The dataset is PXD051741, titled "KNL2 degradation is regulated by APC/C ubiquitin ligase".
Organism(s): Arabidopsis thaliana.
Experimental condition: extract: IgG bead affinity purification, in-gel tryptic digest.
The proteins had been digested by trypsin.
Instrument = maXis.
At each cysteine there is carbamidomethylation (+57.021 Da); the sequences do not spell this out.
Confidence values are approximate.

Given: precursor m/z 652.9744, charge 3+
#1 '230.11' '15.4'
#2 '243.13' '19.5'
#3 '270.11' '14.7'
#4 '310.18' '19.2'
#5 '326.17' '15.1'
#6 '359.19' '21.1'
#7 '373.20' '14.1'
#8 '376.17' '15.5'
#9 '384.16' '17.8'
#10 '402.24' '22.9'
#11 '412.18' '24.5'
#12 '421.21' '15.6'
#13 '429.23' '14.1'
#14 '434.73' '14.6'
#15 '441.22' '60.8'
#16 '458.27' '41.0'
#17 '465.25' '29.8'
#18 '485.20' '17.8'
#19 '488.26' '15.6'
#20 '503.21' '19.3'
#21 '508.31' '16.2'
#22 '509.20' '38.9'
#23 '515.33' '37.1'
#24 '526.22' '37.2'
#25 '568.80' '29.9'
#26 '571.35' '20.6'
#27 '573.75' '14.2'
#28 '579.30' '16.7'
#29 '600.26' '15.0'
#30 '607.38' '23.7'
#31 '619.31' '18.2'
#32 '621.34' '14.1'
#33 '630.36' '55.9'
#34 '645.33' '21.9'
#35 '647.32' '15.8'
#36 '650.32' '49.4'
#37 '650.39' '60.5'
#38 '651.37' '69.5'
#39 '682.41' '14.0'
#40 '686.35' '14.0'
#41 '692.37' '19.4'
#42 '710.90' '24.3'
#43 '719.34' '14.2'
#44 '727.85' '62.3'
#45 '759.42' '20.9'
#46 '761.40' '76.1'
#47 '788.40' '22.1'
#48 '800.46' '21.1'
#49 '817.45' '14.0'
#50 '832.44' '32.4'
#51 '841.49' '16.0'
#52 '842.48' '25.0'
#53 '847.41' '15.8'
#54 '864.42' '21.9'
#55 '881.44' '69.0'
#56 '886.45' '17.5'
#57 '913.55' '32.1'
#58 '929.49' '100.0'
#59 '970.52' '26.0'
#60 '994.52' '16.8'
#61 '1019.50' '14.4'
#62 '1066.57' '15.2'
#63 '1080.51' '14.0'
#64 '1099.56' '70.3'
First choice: ESASQPAENNPAMDLINR
Conf.: 0.99
PTMs: none
Mass error: +0.3 ppm
Matched intensity: 32%
Bonds covered: 9 of 17
Peak annotations: y3 at 402.24, y4 at 515.33, y5 at 630.36, y6 at 761.40, y7 at 832.44, y8 at 929.49, y8++ at 465.25, y10++ at 579.30, y13++ at 727.85, b5 at 503.21, b6 at 600.26, y13-NH3++ at 719.34, b3-H2O at 270.11, b5-H2O at 485.20, int PAEN at 412.18, int PAENN at 526.22